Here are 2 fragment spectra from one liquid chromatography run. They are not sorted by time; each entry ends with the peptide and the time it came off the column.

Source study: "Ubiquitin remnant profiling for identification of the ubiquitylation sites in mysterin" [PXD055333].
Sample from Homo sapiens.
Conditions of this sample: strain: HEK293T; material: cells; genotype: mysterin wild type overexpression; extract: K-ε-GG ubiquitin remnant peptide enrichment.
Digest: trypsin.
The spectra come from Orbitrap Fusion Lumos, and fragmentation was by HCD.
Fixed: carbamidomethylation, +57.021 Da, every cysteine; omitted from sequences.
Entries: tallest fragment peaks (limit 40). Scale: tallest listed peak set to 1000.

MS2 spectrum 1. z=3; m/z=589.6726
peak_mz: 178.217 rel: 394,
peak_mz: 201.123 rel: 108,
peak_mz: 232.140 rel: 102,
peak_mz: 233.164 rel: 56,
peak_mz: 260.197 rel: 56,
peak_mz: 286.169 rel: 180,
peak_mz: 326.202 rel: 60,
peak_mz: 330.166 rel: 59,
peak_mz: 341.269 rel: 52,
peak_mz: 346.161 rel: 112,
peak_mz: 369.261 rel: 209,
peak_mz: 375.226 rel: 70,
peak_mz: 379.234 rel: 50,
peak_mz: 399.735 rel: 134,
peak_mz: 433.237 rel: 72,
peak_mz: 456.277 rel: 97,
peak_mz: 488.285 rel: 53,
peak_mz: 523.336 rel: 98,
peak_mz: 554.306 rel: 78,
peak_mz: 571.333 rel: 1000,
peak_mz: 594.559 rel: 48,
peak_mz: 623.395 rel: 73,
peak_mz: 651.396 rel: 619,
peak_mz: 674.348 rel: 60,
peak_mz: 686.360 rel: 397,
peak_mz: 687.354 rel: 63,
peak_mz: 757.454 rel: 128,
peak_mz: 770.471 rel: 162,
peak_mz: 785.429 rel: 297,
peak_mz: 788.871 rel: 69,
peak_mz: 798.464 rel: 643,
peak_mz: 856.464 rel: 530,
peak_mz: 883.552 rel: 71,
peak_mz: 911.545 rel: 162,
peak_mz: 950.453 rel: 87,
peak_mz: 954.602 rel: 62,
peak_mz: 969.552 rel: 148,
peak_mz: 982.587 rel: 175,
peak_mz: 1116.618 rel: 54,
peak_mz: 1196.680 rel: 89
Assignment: RIVPGQFLAVDPK(+114.04)GR, probability 0.99
Interpreted peaks: 232.14 y2, 286.17 y4++, 326.20 b6++, 341.27 a3, 369.26 b3, 399.74 b7++, 456.28 b8++, 523.34 b5, 554.31 y4-NH3, 571.33 y4, 651.40 b6, 686.36 y5, 770.47 a7, 785.43 y6, 798.46 b7, 856.46 y7, 883.55 a8, 911.55 b8, 969.55 y8, 982.59 b9, 1116.62 y9, 1196.68 b11
Eluted at 60.3 min

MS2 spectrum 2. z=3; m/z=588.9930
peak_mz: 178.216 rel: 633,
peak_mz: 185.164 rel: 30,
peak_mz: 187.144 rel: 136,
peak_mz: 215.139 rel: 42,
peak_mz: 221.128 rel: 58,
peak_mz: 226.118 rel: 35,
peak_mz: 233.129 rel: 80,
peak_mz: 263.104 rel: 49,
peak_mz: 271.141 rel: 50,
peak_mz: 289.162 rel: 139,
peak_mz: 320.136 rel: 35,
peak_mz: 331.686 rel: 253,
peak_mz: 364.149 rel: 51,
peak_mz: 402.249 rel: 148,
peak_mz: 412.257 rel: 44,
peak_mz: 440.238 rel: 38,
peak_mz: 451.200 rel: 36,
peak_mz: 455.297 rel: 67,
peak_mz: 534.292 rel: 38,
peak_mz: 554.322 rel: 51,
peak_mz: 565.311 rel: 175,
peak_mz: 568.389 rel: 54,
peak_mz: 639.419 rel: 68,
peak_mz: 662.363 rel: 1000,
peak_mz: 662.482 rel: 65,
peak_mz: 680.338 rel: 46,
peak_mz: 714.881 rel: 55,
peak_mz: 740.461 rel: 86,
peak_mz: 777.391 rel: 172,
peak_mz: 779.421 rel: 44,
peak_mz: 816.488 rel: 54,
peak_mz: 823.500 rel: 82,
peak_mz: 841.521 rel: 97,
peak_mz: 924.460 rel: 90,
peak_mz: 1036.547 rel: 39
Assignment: LK(+114.04)VLATTFDPYLGGR, probability 0.99
Interpreted peaks: 263.10 int. FD, 289.16 y3, 331.69 y6++, 364.15 int. TFD, 402.25 y4, 412.26 b7-H2O++, 455.30 b3, 565.31 y5, 568.39 b4, 639.42 b5, 662.36 y6, 740.46 b6, 777.39 y7, 823.50 b7-H2O, 841.52 b7, 924.46 y8
Eluted at 76.0 min